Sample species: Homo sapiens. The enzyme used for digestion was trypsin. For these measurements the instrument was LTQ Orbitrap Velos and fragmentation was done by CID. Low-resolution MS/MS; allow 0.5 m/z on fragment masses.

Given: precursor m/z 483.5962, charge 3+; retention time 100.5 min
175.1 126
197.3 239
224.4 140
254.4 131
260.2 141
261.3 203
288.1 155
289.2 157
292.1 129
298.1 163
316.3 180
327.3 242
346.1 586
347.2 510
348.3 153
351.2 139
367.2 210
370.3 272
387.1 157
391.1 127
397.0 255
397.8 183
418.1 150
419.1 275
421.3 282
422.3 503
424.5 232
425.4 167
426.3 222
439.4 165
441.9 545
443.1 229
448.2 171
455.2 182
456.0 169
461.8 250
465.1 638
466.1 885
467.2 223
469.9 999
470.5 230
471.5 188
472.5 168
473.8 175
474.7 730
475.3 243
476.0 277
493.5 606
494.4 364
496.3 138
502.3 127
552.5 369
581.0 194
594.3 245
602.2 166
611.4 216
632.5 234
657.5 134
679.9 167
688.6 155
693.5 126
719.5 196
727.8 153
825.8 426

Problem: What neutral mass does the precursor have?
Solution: Taking the proton mass 1.00728 off the m/z and then multiplying by 3 gives 1447.767 Da.

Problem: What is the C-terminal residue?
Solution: Arginine, symbol R.

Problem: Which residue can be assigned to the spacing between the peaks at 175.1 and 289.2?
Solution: The difference is 114.1, which corresponds to asparagine (N), residue mass 114.0.

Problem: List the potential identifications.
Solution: LLDDSLVSIFGNR
Conf.: confident
Alternatives: none

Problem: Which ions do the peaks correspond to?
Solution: 175.1 (y1), 289.2 (y2), 346.1 (y3), 397.0 (y7²⁺), 422.3 (b8²⁺), 469.9 (b9-H2O²⁺), 475.3 (y4-H2O), 493.5 (y4), 552.5 (b10²⁺), 581.0 (b11²⁺)

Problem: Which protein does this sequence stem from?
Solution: Peroxiredoxin-5, mitochondrial (PRDX5, P30044), residues 164 to 176.